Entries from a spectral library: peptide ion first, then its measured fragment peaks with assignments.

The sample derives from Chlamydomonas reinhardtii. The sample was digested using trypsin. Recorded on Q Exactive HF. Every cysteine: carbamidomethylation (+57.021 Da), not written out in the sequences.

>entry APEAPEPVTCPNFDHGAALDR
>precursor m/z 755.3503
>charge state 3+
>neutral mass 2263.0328
#m/z (Th)	Abund	assignment
141.1023	1	a(2)
169.0969	2	b(2)
169.1332	1
175.1192	3	y(1)
199.1078	2	int PE-CO
227.1022	6	int PE
244.1644	1
270.1451	1	a(3)
272.1701	1
298.1402	13	b(3)
341.1813	2	a(4)
369.1786	8	b(4)
427.2115	3
440.1955	1
458.2025	2
558.2689	2	y(10)++
598.2828	3	y(11)-NH3++
602.3230	8	y(6)
676.3279	3
737.3318	24	y(13)++
739.3828	26	y(7)
826.8712	6	y(15)-NH3++
854.4206	6	y(8)
1212.5747	100	y(11)
1372.6024	7	y(12)
1372.6180	23
1669.7717	61	y(15)
//
Probability: 99%

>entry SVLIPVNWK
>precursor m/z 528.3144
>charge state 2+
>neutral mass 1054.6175
#m/z (Th)	Abund	assignment
110.0715	1
120.0808	11
129.1022	4	y(1)-H2O
130.0863	2	y(1)-NH3
136.0754	5
147.1126	4	y(1)
159.0919	3	imm(W)
159.1125	15	a(2)
168.0747	2
171.1126	2
175.1194	7
183.1133	2
185.1647	5
187.1076	14	b(2)
197.1277	4
199.1807	5
213.1587	3
288.2038	22
300.1908	11	b(3)
303.5492	4
311.1701	14	int PVN
333.1917	7	y(2)
447.2339	19	y(3)
462.2691	9
480.2295	7
497.2518	9	int PVNW
509.2678	8
598.6589	10
643.3541	100	y(5)
729.4260	17
768.3893	94
842.5042	23
//
Probability: 99%